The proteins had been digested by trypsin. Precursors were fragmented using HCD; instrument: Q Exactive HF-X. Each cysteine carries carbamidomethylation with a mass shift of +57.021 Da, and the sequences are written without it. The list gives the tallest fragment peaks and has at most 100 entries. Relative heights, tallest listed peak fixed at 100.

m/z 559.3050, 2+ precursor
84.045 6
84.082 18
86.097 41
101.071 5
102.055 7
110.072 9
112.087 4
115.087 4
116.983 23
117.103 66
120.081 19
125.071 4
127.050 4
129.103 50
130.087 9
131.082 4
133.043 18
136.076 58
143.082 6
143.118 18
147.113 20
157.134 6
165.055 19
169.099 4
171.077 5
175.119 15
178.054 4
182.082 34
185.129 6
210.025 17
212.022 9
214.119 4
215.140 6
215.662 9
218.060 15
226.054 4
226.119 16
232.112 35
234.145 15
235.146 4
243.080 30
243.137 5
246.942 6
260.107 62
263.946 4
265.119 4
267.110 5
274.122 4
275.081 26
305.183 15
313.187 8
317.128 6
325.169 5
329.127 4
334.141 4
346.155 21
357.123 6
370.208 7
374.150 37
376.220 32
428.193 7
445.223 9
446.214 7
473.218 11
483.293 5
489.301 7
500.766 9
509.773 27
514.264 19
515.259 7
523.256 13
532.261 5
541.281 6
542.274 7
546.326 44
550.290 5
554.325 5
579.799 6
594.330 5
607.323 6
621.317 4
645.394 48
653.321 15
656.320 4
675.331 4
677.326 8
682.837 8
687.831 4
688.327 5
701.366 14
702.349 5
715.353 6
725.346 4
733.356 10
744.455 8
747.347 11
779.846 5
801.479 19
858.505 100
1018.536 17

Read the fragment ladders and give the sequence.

Precursor record: m/z 559.3050 | charge 2+ | neutral mass 1116.595 Da.

The y series goes from the C-terminus, and its starting value is water plus a proton (19.018):
y1 147.113: +128.095 = K
y2 234.145: +87.032 = S
y3 305.183: +71.038 = A
y4 376.220: +71.037 = A
y5 489.301: +113.081 = L/I
y6 546.326: +57.025 = G
y7 645.394: +99.068 = V
y(n) 801.479: +156.085 = a mass that would fit R, or G + V
y(n) 858.505: +57.026 = G
y(n) 1018.536: +160.031 = C(+57.02)
Gap from the last y ion to MH+: 99.07 = V

Stepping through the b ions from the N-terminus, beginning from a proton (1.007):
b2 260.107: +259.100 = a mass that would fit C(+57.02) + V, or M + Q
b3 317.128: +57.021 = G
b4 374.150: +57.022 = G
b5 473.218: +99.068 = V

For the matched peptide, VCGGVVGIAASK, the calculated mass is 1116.596 Da. Caveat: nothing in these steps tells L from I.

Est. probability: 0.99
Assigned peaks: 147.11 [y1] | 234.15 [y2] | 305.18 [y3] | 376.22 [y4] | 489.30 [y5] | 546.33 [y6] | 645.39 [y7] | 801.48 [y9] | 858.51 [y10] | 1018.54 [y11] | 509.77 [y11 2+] | 260.11 [b2] | 317.13 [b3] | 374.15 [b4] | 473.22 [b5] | 129.10 [y1-H2O] | 130.09 [y1-NH3] | 500.77 [y11-H2O 2+] | 232.11 [a2] | 346.16 [a4] | 445.22 [a5] | 214.12 [internal GGV] | 275.08 [internal CGG] | 313.19 [internal GGVV] | 84.08 [immonium K-NH3] | 86.10 [immonium L/I] | 133.04 [immonium C(cam)]